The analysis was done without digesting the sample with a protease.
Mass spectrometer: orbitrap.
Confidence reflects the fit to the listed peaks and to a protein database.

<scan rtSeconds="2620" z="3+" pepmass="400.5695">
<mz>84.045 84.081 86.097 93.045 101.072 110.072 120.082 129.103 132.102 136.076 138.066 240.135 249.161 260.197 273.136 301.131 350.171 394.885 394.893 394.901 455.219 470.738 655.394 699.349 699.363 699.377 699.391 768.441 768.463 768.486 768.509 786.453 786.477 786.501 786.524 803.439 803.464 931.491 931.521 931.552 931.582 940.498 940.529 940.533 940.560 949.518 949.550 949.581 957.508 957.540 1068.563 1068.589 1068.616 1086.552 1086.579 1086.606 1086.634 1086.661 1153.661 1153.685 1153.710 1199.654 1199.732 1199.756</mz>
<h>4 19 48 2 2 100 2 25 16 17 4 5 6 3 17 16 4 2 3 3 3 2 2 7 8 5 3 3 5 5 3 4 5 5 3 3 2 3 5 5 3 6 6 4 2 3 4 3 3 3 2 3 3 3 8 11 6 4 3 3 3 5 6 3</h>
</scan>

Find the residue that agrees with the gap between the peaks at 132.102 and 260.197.
Gap: 128.095 | Match: lysine (K) | Residue mass: 128.095

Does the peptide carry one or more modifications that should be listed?
The answer is no.

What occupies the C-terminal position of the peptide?
L/I = leucine or isoleucine.

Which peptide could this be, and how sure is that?
#1 HYIERIQKL	secure

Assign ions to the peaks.
132.102 [y1], 260.197 [y2], 786.477 [y6], 301.131 [b2], 699.363 [b5], 940.498 [b7], 1068.589 [b8], 768.463 [y6-H2O], 273.136 [a2], 394.893 [p-NH3+++], 84.045 [imm. E-H2O], 84.081 [imm. K-NH3], 86.097 [imm. L/I], 101.072 [imm. Q], 110.072 [imm. H], 136.076 [imm. Y]

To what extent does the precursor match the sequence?
Theoretical m/z = 400.5680, thus error = +3.7 ppm.

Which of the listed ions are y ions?
y1, y2 and y6.

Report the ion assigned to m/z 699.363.
m/z: 699.363 | Ion: b5 | Description: the first 5 residues (HYIER), charge 1+